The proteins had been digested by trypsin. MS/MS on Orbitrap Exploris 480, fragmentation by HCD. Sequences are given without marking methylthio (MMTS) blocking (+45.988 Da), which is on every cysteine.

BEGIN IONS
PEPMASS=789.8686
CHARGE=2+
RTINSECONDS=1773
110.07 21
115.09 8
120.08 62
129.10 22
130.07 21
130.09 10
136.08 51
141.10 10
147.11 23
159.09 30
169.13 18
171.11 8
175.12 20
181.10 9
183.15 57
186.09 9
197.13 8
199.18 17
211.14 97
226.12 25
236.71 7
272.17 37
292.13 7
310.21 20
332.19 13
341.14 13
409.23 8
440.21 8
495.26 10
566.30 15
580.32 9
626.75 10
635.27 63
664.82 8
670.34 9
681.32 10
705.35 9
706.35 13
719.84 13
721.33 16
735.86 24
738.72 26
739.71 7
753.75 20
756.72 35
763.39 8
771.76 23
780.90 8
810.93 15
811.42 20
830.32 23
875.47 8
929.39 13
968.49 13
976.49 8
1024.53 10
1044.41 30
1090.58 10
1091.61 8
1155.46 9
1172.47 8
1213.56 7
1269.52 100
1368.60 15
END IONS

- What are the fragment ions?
  y1 +K (147.11), y4 +GGA (332.19), y5 +Y (495.26), y6 +A (566.30), y7 +D (681.32), y8 +C (830.32), y9 +V (929.39), y10 +D (1044.41), y11 +Q (1172.47), y12 +P (1269.52), y12^2 (635.27), y13 +V (1368.60), b2 +LP (211.14), b3 +V (310.21), y1-H2O (129.10), y1-NH3 (130.09), y12-NH3^2 (626.75), a2 (183.15), internal-PV-CO (169.13), internal-GGA (186.09), internal-PV (197.13), internal-PQ (226.12), internal-AYG (292.13), internal-PQD (341.14), internal-VPQD (440.21), imm(Y) (136.08)

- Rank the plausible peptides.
  - LPVPQDVCDAYGGAK, probability 99%

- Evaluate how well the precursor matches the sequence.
  We calculate m/z 789.8682, so the error is +0.5 ppm.

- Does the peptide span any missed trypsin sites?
  There are none.

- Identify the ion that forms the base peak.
  What appears at m/z 1269.52 is y12, namely the last 12 residues (PQDVCDAYGGAK), charge 1+.

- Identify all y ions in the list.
  y1, y4, y5, y6, y7, y8, y9, y10, y11, y12 and y13.